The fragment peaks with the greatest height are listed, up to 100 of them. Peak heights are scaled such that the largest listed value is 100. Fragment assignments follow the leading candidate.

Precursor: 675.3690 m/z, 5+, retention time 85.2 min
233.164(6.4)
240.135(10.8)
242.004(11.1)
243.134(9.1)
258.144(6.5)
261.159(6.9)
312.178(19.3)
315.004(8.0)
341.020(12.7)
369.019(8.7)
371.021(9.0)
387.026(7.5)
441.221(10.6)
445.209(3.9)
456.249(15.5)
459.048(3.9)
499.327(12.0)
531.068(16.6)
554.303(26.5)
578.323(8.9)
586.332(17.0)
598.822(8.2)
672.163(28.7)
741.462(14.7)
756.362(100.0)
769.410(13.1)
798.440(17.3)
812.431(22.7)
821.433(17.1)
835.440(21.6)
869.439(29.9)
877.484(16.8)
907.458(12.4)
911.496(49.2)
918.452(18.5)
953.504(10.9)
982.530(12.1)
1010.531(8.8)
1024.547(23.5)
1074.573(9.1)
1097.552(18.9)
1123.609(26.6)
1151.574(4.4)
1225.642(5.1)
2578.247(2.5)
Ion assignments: 312.178 y2; 441.221 y3; 554.303 y4; 756.362 y6; 869.439 y7; 982.530 y8; 1097.552 y9; 1225.642 y10; 953.504 y16²⁺; 835.440 y22³⁺; 499.327 b5; 741.462 b7; 578.323 b16³⁺; 1074.573 b20²⁺; 812.431 y14-NH3²⁺; 240.135 EK-H2O internal; 243.134 IE internal; 258.144 EK internal
Rank 1: KGLSIIEKAEGDLIHQSQSLKDLISDLEHR (confidence 90%)
Modified residues: none
Molecular formula: C146H246N42O49
Precursor error: +1.1 ppm
Intensity explained: 48%
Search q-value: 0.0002
Source protein: Tripartite motif-containing protein 6 (Trim6, Q8BGE7)
Position in protein: 211-240
Measured neutral mass: 3371.809 Da

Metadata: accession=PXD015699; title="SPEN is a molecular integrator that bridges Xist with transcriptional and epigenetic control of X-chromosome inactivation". Sample: Mus musculus. Experimental condition: material: nuclear extract; extract: GFP-trap immunoprecipitate. Enzyme used for proteolysis: trypsin. Instrument: Q Exactive HF-X, HCD.